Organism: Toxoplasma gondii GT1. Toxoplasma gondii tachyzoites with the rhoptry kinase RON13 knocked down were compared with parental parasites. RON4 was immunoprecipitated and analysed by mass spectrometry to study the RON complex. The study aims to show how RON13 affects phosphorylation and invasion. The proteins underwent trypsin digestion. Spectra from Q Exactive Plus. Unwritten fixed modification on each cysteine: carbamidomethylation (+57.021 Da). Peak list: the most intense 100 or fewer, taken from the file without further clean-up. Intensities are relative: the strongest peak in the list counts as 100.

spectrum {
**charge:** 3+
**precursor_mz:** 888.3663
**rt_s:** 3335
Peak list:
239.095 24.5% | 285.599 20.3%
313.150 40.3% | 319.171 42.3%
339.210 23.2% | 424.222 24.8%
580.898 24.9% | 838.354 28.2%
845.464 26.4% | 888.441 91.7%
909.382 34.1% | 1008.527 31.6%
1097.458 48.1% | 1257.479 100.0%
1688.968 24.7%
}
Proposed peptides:
* VMCEASGVPTNM(+15.99)ICGMACMLDSGR (30%)
* VM(+15.99)CEASGVPTNMICGMACMLDSGR (30%)
* none of these (40%)
Localization is not certain.
Observed mass: 2662.077 Da
Assignments (first sequence): 319.171 is y3, 838.354 is y7, 909.382 is y8, 1097.458 is y10, 1257.479 is y11, 313.150 is internal-PTN